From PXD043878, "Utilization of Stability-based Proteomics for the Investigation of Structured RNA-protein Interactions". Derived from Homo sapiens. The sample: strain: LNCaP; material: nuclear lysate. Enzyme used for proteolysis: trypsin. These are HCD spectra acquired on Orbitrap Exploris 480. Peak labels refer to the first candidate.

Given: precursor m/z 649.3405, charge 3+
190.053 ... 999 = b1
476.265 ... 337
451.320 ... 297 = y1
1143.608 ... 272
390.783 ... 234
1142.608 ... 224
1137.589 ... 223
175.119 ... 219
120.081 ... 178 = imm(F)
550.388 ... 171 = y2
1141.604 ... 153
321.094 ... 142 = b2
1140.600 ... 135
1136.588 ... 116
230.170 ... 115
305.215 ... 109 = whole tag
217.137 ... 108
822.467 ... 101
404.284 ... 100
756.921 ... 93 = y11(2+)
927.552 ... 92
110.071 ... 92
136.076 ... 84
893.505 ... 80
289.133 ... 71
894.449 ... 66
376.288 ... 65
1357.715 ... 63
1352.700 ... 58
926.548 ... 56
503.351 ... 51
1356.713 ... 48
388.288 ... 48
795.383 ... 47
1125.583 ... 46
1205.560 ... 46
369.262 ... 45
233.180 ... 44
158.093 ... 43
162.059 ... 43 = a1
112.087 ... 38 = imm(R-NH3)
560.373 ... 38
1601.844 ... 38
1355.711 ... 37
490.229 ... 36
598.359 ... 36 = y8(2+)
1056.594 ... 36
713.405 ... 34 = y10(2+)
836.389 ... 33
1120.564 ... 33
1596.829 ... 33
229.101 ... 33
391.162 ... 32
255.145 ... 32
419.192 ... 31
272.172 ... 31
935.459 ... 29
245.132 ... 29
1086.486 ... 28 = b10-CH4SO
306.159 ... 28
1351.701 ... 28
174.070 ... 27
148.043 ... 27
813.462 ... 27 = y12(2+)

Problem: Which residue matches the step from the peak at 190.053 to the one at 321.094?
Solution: The peaks are 131.041 apart, matching methionine (M) with residue mass 131.040.

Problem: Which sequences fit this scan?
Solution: [Acetyl]-M[Oxidation]MLSTEGREGFVVK[TMTpro]
Probability correct: 0.90
Not ruled out: [Acetyl]-MM[Oxidation]LSTEGREGFVVK[TMTpro] - 0.10
The doubt is over which residue is modified.